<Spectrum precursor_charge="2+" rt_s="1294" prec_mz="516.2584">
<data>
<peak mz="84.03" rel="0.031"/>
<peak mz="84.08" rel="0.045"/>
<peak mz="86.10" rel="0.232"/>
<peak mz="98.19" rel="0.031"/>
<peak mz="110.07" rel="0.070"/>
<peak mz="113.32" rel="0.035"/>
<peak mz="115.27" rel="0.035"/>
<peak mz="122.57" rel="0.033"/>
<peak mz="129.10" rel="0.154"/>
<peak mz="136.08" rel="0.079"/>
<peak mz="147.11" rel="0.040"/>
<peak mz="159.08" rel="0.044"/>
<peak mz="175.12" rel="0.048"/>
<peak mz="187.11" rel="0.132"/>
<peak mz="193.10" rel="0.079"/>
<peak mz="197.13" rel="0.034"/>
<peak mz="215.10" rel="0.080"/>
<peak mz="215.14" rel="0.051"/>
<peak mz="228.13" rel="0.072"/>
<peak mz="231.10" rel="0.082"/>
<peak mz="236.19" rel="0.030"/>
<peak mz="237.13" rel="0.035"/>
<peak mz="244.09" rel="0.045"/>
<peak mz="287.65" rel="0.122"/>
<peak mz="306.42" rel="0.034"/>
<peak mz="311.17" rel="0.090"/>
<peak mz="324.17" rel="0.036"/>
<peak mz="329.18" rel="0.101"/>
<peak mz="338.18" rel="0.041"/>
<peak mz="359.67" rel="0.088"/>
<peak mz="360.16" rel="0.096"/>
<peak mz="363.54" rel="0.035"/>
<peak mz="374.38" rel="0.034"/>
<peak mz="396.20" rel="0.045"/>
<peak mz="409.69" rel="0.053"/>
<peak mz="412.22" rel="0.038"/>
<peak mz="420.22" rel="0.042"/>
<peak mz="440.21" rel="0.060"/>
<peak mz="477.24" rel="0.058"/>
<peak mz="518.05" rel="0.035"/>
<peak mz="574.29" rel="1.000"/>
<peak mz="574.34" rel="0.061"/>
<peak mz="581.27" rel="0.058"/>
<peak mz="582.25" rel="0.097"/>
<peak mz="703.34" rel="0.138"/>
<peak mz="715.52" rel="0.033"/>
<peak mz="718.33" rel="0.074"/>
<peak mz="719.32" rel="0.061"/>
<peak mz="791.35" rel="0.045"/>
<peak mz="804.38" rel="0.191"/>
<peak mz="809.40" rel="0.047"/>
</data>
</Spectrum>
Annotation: 175.12 = y1 | 420.22 = y4 | 477.24 = y5 | 574.29 = y6 | 287.65 = y6^2 | 703.34 = y7 | 804.38 = y8 | 228.13 = b3 | 329.18 = b4 | 311.17 = b4-H2O | 440.21 = b5-H2O | 159.08 = internal GT | 197.13 = internal LT-H2O | 215.14 = internal LT | 231.10 = internal TE | 86.10 = imm L/I
Peptide: GGLTEPGGTSR (prob. 99%)
Modified residues: none | Molecular formula: C41H70N14O17 | Calculated mass: 1030.5043 Da | Precursor error: -2.0 ppm | Matched intensity: 55% | Cleavages seen: 6 of 10 | Residues whose order the peaks leave open: G1-L3, G8-S10

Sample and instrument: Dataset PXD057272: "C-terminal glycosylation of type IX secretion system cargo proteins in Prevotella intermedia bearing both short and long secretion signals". This one is from Prevotella intermedia ATCC 25611 = DSM 20706. Recorded for this sample: strain: ATCC 25611; medium: brain-heart infusion and tryptic soy broth with hemin, vitamin K and cysteine; time: 24 h growth. enzyme=trypsin. The instrument in this experiment was Orbitrap Fusion Lumos.